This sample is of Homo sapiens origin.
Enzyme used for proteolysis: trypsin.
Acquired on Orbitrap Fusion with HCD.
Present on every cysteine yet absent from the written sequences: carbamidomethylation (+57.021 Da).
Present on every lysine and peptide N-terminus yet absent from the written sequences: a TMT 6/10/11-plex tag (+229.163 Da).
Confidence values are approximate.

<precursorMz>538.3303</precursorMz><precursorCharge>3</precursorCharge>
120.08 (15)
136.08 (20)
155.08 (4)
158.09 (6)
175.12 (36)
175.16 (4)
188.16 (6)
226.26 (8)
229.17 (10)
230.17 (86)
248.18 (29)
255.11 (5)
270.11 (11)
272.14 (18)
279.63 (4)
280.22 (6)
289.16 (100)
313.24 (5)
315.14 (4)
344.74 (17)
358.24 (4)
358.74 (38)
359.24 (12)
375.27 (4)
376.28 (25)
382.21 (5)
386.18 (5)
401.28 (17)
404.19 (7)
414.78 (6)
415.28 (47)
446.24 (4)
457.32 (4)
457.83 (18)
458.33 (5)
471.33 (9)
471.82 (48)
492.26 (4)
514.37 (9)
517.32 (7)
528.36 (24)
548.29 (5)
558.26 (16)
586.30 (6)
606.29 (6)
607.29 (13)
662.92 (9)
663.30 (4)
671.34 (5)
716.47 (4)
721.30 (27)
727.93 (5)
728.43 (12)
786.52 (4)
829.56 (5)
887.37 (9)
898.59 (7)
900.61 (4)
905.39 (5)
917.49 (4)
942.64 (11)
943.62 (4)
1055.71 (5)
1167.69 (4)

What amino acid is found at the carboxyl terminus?
Arginine (R).

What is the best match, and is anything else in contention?
1) KELLLPGN(+0.98)NR	0.99

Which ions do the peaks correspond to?
- y1, 175.12
- y2, 289.16
- y3, 404.19
- y5, 558.26
- y5^2+, 279.63
- y6, 671.34
- b2, 716.47
- b2^2+, 358.74
- b3, 829.56
- b3^2+, 415.28
- b4, 942.64
- b4^2+, 471.82
- b5, 1055.71
- b5^2+, 528.36
- b8^2+, 662.92
- y1-NH3, 158.09
- y2-NH3, 272.14
- y3-H2O, 386.18
- internal-PG, 155.08
- internal-PGN(+0.98), 270.11
- tag ion, 230.17

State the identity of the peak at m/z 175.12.
m/z 175.12 is labelled y1, which refers to the last residue (R), charge 1+.